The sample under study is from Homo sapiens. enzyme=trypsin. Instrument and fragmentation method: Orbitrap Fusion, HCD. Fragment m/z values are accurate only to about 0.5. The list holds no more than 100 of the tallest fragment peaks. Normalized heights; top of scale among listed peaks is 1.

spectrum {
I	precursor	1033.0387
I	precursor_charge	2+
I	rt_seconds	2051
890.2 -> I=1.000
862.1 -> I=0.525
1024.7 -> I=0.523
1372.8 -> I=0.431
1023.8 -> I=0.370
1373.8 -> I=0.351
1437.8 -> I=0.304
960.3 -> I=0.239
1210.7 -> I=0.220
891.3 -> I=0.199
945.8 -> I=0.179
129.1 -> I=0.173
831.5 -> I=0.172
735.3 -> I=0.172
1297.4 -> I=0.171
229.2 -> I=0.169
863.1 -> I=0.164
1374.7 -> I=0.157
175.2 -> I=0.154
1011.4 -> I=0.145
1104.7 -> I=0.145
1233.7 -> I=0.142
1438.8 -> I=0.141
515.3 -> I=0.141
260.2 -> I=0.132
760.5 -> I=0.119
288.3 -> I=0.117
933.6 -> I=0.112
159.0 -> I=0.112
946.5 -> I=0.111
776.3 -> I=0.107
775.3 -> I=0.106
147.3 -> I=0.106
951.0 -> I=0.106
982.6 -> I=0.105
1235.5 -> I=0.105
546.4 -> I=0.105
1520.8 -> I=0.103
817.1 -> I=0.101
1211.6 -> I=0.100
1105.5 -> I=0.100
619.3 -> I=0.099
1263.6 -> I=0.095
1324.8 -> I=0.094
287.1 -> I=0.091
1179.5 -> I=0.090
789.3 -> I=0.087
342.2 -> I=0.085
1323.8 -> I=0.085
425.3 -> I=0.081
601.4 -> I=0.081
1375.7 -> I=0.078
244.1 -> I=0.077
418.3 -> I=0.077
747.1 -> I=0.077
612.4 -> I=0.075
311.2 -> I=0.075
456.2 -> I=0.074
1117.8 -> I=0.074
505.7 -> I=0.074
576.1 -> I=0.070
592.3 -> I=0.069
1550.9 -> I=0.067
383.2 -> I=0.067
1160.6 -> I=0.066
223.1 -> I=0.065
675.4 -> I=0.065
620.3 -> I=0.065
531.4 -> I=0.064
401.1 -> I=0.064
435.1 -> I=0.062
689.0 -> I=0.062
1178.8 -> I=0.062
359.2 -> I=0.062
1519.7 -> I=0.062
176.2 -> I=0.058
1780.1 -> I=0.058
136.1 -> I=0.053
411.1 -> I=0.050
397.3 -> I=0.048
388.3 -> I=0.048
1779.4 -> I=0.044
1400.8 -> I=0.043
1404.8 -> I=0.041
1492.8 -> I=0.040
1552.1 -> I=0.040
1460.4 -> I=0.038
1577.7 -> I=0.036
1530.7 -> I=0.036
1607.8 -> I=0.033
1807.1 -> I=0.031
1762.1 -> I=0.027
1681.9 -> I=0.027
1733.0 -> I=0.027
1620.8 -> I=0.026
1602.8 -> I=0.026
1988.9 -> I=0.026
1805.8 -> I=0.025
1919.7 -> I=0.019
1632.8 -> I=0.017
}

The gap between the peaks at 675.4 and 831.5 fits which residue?
Difference 156.1, in line with arginine (R) (residue mass 156.1).

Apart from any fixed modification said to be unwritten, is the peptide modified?
No reportable modification.

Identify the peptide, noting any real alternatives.
TGQPMINLYTDRETGKLK
Match probability: 99%

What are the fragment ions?
y1-H2O+ 129.1
Y immonium 136.1
y1+ 147.3
b2+ 159.0
y2+ 260.2
b3+ 287.1
y3+ 388.3
b5+ 515.3
y5+ 546.4
y6+ 675.4
b13++ 760.5
y13++ 776.3
y7+ 831.5
y15++ 890.2
y8+ 946.5
b17++ 960.3
y17++ 982.6
parent-H2O++ 1023.8
y10+ 1210.7
y10+ isotope 1211.6
y11+ 1323.8
b12-H2O+ 1372.8
b12-H2O+ isotope 1373.8
y12+ 1437.8
y12+ isotope 1438.8
b13+ 1519.7
y13+ 1550.9
y13+ isotope 1552.1
b14-H2O+ 1602.8
b14+ 1620.8
y14+ 1681.9
b16+ 1805.8

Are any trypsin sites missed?
The number of missed sites is 2: after R12 and K16.

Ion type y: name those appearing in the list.
y1, y2, y3, y5, y6, y7, y8, y10, y11, y12, y13, y14, y15 and y17.

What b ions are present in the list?
b2, b3, b5, b13, b14, b16 and b17.

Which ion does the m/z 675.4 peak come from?
m/z 675.4 represents y6+, namely the last 6 residues (ETGKLK), charge 1+.